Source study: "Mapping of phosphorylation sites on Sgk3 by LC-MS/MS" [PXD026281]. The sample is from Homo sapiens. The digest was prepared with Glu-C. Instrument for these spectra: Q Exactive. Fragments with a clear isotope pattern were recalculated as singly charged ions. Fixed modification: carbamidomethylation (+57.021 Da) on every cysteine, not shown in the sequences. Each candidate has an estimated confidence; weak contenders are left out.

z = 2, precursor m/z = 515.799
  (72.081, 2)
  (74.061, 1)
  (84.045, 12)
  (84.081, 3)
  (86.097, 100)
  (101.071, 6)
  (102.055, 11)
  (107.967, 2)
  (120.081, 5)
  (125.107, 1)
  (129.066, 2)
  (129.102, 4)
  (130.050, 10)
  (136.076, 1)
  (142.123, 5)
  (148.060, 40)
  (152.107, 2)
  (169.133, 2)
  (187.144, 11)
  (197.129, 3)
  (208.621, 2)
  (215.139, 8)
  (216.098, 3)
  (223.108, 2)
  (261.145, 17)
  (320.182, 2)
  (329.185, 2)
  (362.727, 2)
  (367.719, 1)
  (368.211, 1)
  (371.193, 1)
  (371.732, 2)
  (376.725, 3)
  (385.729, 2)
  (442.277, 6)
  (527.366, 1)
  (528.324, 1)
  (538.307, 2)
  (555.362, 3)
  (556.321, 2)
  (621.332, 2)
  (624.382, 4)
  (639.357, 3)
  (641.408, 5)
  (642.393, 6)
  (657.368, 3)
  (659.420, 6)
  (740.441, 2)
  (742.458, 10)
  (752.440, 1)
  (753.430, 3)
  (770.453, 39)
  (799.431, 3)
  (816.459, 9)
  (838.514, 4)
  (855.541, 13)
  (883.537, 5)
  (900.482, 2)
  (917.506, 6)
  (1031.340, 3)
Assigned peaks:
m/z 74.06: imm T
m/z 84.05: imm E-H2O
m/z 86.10: imm L/I
m/z 101.07: imm Q
m/z 102.06: imm E
m/z 130.05: y(1)-H2O
m/z 148.06: y(1)
m/z 187.14: a(2)
m/z 197.13: b(2)-H2O
m/z 215.14: b(2)
m/z 216.10: internal SQ
m/z 261.15: y(2)
m/z 371.19: y(3)-H2O
m/z 376.73: b(7)-H2O++
m/z 385.73: b(7)++
m/z 442.28: b(4)
m/z 527.37: a(5)
m/z 555.36: b(5)
m/z 624.38: b(6)-H2O
m/z 642.39: b(6)
m/z 742.46: a(7)
m/z 752.44: b(7)-H2O
m/z 753.43: b(7)-NH3
m/z 770.45: b(7)
m/z 799.43: y(7)-NH3
m/z 816.46: y(7)
m/z 855.54: a(8)
m/z 883.54: b(8)
m/z 900.48: y(8)-NH3
m/z 917.51: y(8)
Interpretation: LTARISQLE
Match confidence: almost certain
Other contenders: none found
PTMs: none | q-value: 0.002 | Protein: Moesin (MSN, P26038) | Protein's organism: Homo sapiens | Neutral mass: 1029.583 Da | Order taken from the database: A3-R4